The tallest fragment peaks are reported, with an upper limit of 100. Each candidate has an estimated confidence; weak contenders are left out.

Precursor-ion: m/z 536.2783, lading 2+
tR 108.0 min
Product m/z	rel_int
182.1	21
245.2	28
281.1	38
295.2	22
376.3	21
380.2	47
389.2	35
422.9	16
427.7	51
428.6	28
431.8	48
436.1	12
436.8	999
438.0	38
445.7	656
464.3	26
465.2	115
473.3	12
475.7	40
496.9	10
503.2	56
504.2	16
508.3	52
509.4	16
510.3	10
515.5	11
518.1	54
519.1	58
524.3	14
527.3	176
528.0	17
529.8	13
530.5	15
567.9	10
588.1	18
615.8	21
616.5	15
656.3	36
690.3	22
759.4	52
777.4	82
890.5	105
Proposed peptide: [TMT6plex]-ASSSQSLY (confidence 0.80)
Precursor neutral mass: 1070.542 Da
Fragment matches:
182.1	y1+
295.2	y2+
527.3	parent-H2O++
690.3	b5+
759.4	b6-H2O+
777.4	b6+
890.5	b7+

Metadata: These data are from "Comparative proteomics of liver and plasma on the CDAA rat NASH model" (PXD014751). The sample originates from Rattus norvegicus. Enzyme: trypsin. Precursors were fragmented using CID; instrument: Orbitrap Fusion Lumos. Expect fragment mass errors of up to 0.5 m/z.